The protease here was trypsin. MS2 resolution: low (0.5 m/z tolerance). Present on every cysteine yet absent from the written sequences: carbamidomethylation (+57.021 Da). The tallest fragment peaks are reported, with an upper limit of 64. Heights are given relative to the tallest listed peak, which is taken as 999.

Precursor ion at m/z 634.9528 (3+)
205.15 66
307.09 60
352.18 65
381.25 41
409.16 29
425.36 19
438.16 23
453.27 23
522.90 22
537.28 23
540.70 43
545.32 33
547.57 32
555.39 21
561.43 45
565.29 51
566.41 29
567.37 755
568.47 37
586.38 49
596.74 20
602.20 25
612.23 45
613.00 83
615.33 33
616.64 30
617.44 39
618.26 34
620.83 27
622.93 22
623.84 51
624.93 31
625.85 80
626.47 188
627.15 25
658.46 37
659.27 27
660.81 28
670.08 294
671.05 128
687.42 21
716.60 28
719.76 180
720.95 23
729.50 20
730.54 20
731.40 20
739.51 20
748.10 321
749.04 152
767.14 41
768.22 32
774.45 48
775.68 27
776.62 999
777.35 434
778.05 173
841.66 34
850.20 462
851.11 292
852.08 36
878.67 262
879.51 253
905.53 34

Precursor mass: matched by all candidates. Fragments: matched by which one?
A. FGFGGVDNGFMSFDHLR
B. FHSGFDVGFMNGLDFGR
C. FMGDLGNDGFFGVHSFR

FGFGGVDNGFMSFDHLR, option A. Count the b and y ions that match: 19 for A, 2 for B and 9 for C.

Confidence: almost certain
Peaks accounted for: b(2) 205.15, b(3) 352.18, b(4) 409.16, y(3) 425.36, y(9)++ 555.39, y(15)+++ 567.37, y(11)++ 670.08, y(5) 687.42, y(12)++ 719.76, y(13)++ 748.10, y(6) 774.45, y(14)++ 776.62, y(15)++ 850.20, y(16)++ 878.67, y(7) 905.53